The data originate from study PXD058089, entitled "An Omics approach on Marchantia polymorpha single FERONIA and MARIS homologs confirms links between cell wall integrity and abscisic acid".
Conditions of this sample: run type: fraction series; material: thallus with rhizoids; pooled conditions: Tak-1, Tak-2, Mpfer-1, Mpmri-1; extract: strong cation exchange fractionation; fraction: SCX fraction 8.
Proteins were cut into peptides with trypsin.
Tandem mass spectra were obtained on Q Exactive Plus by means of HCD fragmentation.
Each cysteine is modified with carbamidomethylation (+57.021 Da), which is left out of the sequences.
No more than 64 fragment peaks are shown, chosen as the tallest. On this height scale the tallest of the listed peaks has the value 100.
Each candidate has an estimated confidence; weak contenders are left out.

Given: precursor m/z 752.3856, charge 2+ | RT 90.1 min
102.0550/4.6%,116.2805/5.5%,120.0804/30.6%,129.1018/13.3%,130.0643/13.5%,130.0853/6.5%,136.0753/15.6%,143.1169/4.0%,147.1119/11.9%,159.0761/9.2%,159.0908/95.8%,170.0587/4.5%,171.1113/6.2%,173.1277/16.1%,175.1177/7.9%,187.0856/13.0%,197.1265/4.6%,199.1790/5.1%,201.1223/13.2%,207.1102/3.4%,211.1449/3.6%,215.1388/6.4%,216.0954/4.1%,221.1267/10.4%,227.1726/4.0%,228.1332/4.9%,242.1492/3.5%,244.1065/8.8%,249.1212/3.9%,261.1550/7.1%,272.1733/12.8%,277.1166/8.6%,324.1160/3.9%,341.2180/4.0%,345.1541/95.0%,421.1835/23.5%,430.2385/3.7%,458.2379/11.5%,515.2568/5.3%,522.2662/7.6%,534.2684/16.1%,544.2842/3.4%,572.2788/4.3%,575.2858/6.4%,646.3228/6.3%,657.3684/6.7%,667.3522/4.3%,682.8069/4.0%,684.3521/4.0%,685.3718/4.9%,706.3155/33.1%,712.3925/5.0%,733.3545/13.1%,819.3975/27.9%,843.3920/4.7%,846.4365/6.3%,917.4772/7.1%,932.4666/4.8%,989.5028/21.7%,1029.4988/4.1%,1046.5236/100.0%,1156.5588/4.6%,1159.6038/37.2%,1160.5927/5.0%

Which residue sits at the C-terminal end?
K, that is, lysine.

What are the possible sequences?
TGWIGGLLGDICNK
Confidence: 0.99

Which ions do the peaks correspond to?
m/z 129.10: y1-H2O
m/z 130.09: y1-NH3
m/z 143.12: IG-CO internal
m/z 147.11: y1
m/z 159.08: b2
m/z 159.09: Imm-W
m/z 171.11: IG internal
m/z 199.18: LL-CO internal
m/z 227.17: LL internal
m/z 228.13: IGG internal
m/z 244.11: GW internal
m/z 261.16: y2
m/z 341.22: IGGL internal
m/z 345.15: b3
m/z 421.18: y3
m/z 458.24: b4
m/z 515.26: b5
m/z 534.27: y4
m/z 544.28: a6
m/z 572.28: b6
m/z 667.35: b7-H2O
m/z 706.32: y6
m/z 819.40: y7
m/z 989.50: y9
m/z 1029.50: y10-NH3
m/z 1046.52: y10
m/z 1159.60: y11

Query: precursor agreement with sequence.
The calculated m/z equals 752.3849; accordingly, the error equals +1.0 ppm.